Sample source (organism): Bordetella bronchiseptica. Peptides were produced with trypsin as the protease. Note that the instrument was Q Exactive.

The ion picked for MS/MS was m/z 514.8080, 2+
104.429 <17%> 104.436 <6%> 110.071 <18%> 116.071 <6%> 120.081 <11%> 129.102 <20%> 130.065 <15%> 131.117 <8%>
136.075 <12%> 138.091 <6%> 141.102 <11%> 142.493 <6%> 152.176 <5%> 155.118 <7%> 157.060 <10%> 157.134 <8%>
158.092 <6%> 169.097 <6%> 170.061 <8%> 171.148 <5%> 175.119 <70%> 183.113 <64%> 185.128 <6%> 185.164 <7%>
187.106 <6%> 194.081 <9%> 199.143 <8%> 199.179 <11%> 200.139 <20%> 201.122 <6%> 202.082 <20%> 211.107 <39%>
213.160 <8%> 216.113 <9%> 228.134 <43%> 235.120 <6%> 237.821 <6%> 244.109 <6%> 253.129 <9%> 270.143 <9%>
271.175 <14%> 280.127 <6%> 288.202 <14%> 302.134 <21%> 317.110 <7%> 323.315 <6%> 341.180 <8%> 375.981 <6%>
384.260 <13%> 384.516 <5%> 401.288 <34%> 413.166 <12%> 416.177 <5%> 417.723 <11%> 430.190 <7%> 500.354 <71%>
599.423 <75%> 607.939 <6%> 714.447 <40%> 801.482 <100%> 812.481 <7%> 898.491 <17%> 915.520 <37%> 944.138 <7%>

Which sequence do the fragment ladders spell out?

For the precursor at m/z 514.8080 in charge state 2+, the neutral mass is 1027.601 Da.

y-ion series, C-terminus onward, starting at 19.018 (water plus a proton):
y1 175.119: +156.101 = R
y2 288.202: +113.083 = L/I
y3 401.288: +113.086 = L/I
y4 500.354: +99.066 = V
y5 599.423: +99.069 = V
y6 714.447: +115.024 = D
y7 801.482: +87.035 = S
y8 915.520: +114.038 = N
Step from the last y ion to MH+: 113.09 = L/I

Take a proton (1.007) as the start and read the b series from the N-terminus:
b2 228.134: +227.127 = a gap, perhaps A + R, or L/I + N, or Q + V
b4 430.190: +202.056 = a gap, perhaps D + S

The peptide comes out as LNSDVVLIR, calculated mass 1027.603 Da. The masses do not tell L from I, so that choice is not read from the ladders.

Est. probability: 99%
Interpreted peaks:
- y1, 175.12
- y2, 288.20
- y3, 401.29
- y4, 500.35
- y5, 599.42
- y6, 714.45
- y7, 801.48
- y8, 915.52
- b2, 228.13
- b4, 430.19
- y1-NH3, 158.09
- y2-NH3, 271.18
- y3-NH3, 384.26
- y8-NH3, 898.49
- b2-NH3, 211.11
- b4-NH3, 413.17
- a2, 200.14
- int VV-CO, 171.15
- int VL-CO, 185.16
- int VV, 199.14
- int NS, 202.08
- int VL, 213.16
- int SDV, 302.13
- int NSD, 317.11
- int NSDV, 416.18